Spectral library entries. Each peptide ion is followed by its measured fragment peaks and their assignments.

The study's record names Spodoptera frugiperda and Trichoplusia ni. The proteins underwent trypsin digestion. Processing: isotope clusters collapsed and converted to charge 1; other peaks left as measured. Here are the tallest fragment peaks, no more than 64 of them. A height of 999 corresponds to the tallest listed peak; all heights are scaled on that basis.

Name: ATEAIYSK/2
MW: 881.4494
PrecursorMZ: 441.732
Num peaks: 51
127.086 114
129.102 210 y1-H2O
130.086 117 y1-NH3
133.898 20
136.076 225 imm Y
145.097 608 a2
147.113 255 y1
155.082 307 b2-H2O
157.134 38
173.093 470 b2
178.233 132
182.127 39
183.113 104
185.091 35
199.107 39
201.088 209 internal EA
203.103 208 internal TE-CO
213.087 54 internal TE-H2O
216.134 141 y2-H2O
223.108 37
231.098 129 internal TE
234.145 622 y2
241.082 41
268.165 44
271.668 28
284.124 137 b3-H2O
296.161 57 internal EAI-H2O
302.135 150 b3
314.172 292 internal EAI
314.688 58
348.194 148 internal AIY
356.169 30
364.188 34 internal IYS
366.686 43
370.220 51
373.171 40 b4
379.197 105 y3-H2O
397.209 999 y3
406.720 32
424.221 31
467.090 34
477.237 41 internal EAIY
510.295 282 y4
531.310 49
581.329 773 y5
628.363 48
692.365 200 y6-H2O
693.354 44
710.373 922 y6
811.425 167 y7
821.406 34
Conf.: very strong, 99%

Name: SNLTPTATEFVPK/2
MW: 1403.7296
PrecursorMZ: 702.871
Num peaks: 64
129.102 28 y1-H2O
147.113 30 y1
157.061 49
171.114 29 internal TP-CO
174.088 35 a2
175.119 57
178.234 27
185.056 66 b2-NH3
187.144 17 internal LT-CO
199.108 34 internal TP
199.180 94
202.082 710 b2
214.154 18
215.139 118 internal LT
226.156 19 y2-H2O
227.176 70
243.135 16
244.165 257 y2
252.134 36 internal PTA-H2O
270.145 84 internal PTA
287.172 41 a3
298.142 32 b3-NH3
312.156 17
315.167 256 b3
317.128 61
343.236 16 y3
353.182 85
356.219 43
357.178 17
370.207 16
371.194 118 internal TPTA
378.166 32 internal TEF
381.179 48
388.205 34
398.202 62 b4-H2O
399.186 116 b4-NH3
416.214 191 b4
477.235 18 internal TEFV
482.226 51
490.306 33 y4
500.236 78 internal PTATE
530.258 16
548.277 17
619.313 40
629.294 85
647.303 259 internal PTATEF
686.369 39
710.343 16
718.380 84
720.389 46 y6
728.364 143
746.373 257
748.356 41
791.430 68 y7
820.435 16
847.421 64
892.480 78 y8
935.469 93
971.521 45 y9-H2O
989.532 999 y9
1048.550 52
1090.577 185 y10
1177.596 80
1203.665 16 y11
Conf.: very strong, 99%

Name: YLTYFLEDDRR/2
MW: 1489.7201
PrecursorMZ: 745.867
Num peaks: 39
129.103 25
136.076 121 imm Y
147.113 19
175.119 89 y1
183.150 23
199.181 166
211.145 26
226.156 27
227.176 312
244.166 246
249.160 59 a2
277.155 75 b2
331.220 107 y2
339.205 24
360.195 24 b3-H2O
378.202 55 b3
567.249 21
610.296 22
736.861 24 precursor-H2O(2+)
786.372 24 y6-NH3
811.422 35
812.409 69
852.369 23
905.452 101
906.451 222
907.451 263
933.455 24
939.457 21
1019.523 32
1096.516 26 y8-NH3
1148.615 293
1150.608 406
1154.559 19
1197.554 60 y9-NH3
1214.583 97 y9
1246.698 24
1262.690 48
1327.668 59 y10
1490.726 999 precursor
Conf.: very strong, 99%

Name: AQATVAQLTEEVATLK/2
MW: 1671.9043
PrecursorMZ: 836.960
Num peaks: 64
147.113 38 y1
166.050 33
172.108 28 a2
173.092 51 internal AT
173.129 28
183.077 172 b2-NH3
200.103 597 b2
254.115 29 b3-NH3
254.150 182 internal ATV-H2O
260.196 63 y2
271.140 224 b3
272.161 53 internal ATV
283.141 68
299.171 56 internal VAQ
313.188 28 internal AQL
325.187 56 internal QLT-H2O
327.165 43
337.148 47
343.195 78 internal QLT
354.177 253 b4-H2O
360.141 36 internal TEE
361.245 103 y3
365.182 47
372.186 102 b4
382.212 47
383.194 39
408.225 37
425.251 48
432.282 160 y4
436.219 46
443.262 29 a5
453.246 150 b5-H2O
454.237 60
459.209 33 internal TEEV
471.255 82 b5
473.227 35 internal LTEE
524.283 56 b6-H2O
531.349 126 y5
542.294 33 b6
652.336 30 b7-H2O
660.396 87 y6
672.321 43
726.367 40
753.381 29
771.393 106
789.438 104 y7
854.429 36
872.448 33
890.483 411 y8
925.474 62
926.455 34
943.475 46
967.512 32
985.550 37 y9-H2O
1003.566 367 y9
1113.603 236
1131.624 381 y10
1184.659 51 y11-H2O
1185.627 54 y11-NH3
1202.664 999 y11
1301.734 310 y12
1402.778 253 y13
1455.792 51 y14-H2O
1473.824 283 y14
Conf.: very strong, 99%